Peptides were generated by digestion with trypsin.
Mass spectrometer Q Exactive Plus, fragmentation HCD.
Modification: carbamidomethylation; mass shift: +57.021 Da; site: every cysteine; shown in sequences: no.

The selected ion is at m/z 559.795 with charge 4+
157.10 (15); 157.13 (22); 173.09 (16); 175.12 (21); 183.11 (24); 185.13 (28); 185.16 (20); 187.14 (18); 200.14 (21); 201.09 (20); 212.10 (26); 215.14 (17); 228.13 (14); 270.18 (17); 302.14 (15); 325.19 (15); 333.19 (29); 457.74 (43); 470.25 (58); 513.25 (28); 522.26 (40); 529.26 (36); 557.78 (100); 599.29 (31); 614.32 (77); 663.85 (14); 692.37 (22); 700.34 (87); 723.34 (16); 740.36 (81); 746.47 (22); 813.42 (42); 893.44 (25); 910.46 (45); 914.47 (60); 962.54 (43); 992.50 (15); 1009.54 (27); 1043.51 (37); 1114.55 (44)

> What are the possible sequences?
VKEGDPNLGVIAETLTEHGTR (very high)

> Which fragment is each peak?
y10^2 at 557.78, y6 at 700.34, b7 at 740.36, y11^2 at 614.32, y8 at 914.47, y4 at 470.25, b9 at 910.46, y10 at 1114.55, y8^2 at 457.74, y7 at 813.42, y9^2 at 522.26, y9 at 1043.51, b5 at 529.26, y5 at 599.29, y3 at 333.19, int IA at 185.13, y9-H2O^2 at 513.25, b10 at 1009.54, int PN at 212.10, b9-NH3 at 893.44, int IA-CO at 157.13, y13^2 at 692.37, y1 at 175.12, int NL-CO at 200.14, int AE at 201.09, int TL-CO at 187.14, int LGV at 270.18, int TL at 215.14, int AE-CO at 173.09, b10-NH3 at 992.50, int AET at 302.14, int GV at 157.10, int PNL at 325.19, int NL at 228.13, y12^2 at 663.85

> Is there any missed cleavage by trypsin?
Total missed: 1 (after K2).

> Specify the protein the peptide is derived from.
Glutathione synthetase (gshB, P58578), residues 173 to 193.

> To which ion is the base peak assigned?
The peak at m/z 557.78 belongs to y10^2, i.e. the last 10 residues (AETLTEHGTR), charge 2+.